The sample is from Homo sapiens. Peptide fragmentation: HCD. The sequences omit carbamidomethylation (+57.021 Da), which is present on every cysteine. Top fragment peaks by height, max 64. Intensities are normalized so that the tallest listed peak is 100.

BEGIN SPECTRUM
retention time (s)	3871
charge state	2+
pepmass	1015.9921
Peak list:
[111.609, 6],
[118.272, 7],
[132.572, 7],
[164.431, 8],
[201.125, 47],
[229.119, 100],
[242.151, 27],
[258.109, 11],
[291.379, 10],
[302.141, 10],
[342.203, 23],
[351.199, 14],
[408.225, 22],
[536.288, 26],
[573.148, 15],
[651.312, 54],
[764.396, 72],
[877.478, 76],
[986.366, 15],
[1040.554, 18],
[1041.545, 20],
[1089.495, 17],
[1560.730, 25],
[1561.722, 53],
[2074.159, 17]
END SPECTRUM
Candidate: DLLQEEDFYILDQGGFK picked at isotope +1
Match confidence: likely
Not ruled out: DLLQ[Deamidated]EEDFYILDQGGFK (unlikely)
Observed mass: 2029.970 Da (M+1 peak)
Peaks accounted for for the leading candidate:
* 229.119 = b(2)
* 877.478 = y(8)
* 764.396 = y(7)
* 651.312 = y(6)
* 1561.722 = y(13) M+1
* 201.125 = a(2)
* 242.151 = internal-LQ
* 536.288 = y(5)
* 1560.730 = y(13)
* 342.203 = b(3)
* 408.225 = y(4)
* 1040.554 = y(9)
* 351.199 = y(3)
* 258.109 = internal-QE